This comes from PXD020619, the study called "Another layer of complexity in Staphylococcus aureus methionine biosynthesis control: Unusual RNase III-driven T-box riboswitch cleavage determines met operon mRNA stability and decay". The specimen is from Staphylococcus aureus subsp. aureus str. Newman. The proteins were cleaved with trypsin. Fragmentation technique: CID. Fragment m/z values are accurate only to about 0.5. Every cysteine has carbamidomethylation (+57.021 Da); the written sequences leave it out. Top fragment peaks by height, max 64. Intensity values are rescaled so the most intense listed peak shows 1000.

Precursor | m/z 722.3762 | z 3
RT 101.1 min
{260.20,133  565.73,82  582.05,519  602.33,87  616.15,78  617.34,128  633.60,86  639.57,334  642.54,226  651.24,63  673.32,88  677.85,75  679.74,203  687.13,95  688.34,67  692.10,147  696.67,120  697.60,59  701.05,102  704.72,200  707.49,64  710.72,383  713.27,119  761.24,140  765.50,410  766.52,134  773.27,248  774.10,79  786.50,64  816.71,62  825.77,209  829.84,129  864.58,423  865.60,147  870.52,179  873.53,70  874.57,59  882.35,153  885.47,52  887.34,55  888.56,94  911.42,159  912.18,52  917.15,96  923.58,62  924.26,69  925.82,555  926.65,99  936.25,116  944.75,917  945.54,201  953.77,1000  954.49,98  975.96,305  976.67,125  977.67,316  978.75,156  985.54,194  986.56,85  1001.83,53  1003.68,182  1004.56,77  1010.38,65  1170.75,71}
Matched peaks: y2 +LK (260.20), y5 +NID (602.33), y6 +Y (765.50), y7 +V (864.58), y8 +L (977.67), y10^2 +GK (582.05), y11^2 +D (639.57), y13^2 +KD (761.24), y14^2 +E (825.77), y15^2 +L (882.35), y16^2 +S (925.82), y17^3 +W (679.74), b7 (888.56), b12^2 (701.05), b16^2 (953.77), y14-18^2 (816.71), b7-18 (870.52), b8-18 (985.54), b11-18^2 (642.54), b12-18^2 (692.10), b16-18^2 (944.75), y6 13C (766.52), y7 13C (865.60), y8 13C (978.75), b8-18 13C (986.56)
Likeliest peptide: EWSLEKDDGKLVYNIDLK (99%)
Mods: none | Formula: C98H153N23O32 | Calculated mass: 2164.1052 Da | Error: +0.7 ppm | Precursor neutral mass: 2164.107 Da